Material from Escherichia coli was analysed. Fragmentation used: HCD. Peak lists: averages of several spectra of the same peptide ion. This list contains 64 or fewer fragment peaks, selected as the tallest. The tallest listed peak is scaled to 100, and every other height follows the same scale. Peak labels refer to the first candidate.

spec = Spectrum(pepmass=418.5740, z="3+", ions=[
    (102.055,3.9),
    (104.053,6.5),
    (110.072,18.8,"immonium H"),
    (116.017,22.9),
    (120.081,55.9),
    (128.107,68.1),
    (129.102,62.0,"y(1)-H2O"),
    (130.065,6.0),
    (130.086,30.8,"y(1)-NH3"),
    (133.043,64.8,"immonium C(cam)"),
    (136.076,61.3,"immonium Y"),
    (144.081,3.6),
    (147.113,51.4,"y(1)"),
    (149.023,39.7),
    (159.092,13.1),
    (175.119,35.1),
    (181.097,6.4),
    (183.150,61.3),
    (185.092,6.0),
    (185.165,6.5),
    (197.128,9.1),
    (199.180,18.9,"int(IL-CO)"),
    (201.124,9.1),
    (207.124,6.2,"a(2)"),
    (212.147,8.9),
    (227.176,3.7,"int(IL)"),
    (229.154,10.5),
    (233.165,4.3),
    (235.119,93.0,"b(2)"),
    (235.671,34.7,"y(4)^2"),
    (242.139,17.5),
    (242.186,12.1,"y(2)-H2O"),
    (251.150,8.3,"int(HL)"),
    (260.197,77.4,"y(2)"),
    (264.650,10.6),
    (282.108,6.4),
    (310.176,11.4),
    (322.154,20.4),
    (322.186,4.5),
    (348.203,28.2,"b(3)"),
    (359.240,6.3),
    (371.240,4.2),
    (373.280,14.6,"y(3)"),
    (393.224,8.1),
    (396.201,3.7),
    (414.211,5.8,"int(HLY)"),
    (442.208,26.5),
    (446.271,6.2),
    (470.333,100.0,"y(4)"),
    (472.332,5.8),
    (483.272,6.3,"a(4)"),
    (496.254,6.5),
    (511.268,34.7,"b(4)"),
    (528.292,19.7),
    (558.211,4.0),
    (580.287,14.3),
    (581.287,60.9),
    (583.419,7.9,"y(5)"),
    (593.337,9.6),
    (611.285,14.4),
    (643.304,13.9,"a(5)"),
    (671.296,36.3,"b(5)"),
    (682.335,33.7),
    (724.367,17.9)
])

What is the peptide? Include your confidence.
PHLYC(cam)LPILK
Est. probability: 0.99

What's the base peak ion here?
m/z 470.333 is labelled y(4), which refers to the last 4 residues (PILK), charge 1+.